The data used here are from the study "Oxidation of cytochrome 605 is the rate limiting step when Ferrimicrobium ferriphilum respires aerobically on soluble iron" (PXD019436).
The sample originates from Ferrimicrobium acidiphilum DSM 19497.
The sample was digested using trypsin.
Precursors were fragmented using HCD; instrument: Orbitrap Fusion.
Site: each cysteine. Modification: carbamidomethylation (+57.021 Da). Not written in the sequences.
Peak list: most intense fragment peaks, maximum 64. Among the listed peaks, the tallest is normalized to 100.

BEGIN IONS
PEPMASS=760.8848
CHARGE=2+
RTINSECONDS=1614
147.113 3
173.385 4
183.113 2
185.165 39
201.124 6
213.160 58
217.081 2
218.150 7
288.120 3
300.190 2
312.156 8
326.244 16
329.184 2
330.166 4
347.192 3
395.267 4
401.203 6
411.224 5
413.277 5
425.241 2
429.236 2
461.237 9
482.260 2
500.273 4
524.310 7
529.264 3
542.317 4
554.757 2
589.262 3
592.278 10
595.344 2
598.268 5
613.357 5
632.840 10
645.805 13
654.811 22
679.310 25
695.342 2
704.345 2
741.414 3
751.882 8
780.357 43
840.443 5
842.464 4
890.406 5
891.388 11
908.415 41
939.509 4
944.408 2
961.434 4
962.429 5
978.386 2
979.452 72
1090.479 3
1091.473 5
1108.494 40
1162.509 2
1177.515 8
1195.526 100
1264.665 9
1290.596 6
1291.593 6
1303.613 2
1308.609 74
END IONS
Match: LVLSEAQTSMNEAK [confident]
Mods: none
Molecular formula: C63H109N17O24S
Monoisotopic mass: 1519.7552 Da
Precursor mass error: -0.1 ppm
Share of listed intensity explained: 92%
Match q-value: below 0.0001
Protein match: DUF2017 domain-containing protein (FEAC_26390, A0A0D8FR40)
Organism: Ferrimicrobium acidiphilum
Order not fixed by the main ion series: none
Peak identities:
m/z 147.113: y1
m/z 218.150: y2
m/z 347.192: y3
m/z 461.237: y4
m/z 592.278: y5
m/z 679.310: y6
m/z 780.357: y7
m/z 908.415: y8
m/z 979.452: y9
m/z 1108.494: y10
m/z 554.757: y10++
m/z 1195.526: y11
m/z 598.268: y11++
m/z 1308.609: y12
m/z 654.811: y12++
m/z 704.345: y13++
m/z 213.160: b2
m/z 326.244: b3
m/z 413.277: b4
m/z 542.317: b5
m/z 613.357: b6
m/z 741.414: b7
m/z 842.464: b8
m/z 1303.613: b12
m/z 201.124: y2-NH3
m/z 329.184: y3-H2O
m/z 330.166: y3-NH3
m/z 890.406: y8-H2O
m/z 891.388: y8-NH3
m/z 961.434: y9-H2O
m/z 962.429: y9-NH3
m/z 1090.479: y10-H2O
m/z 1091.473: y10-NH3
m/z 1177.515: y11-H2O
m/z 589.262: y11-H2O++
m/z 1290.596: y12-H2O
m/z 1291.593: y12-NH3
m/z 645.805: y12-H2O++
m/z 695.342: y13-H2O++
m/z 395.267: b4-H2O
m/z 524.310: b5-H2O
m/z 595.344: b6-H2O
m/z 185.165: a2
m/z 751.882: prec-H2O++
m/z 217.081: internal SE
m/z 288.120: internal SEA
m/z 300.190: internal VLS
m/z 401.203: internal LSEA
m/z 429.236: internal VLSE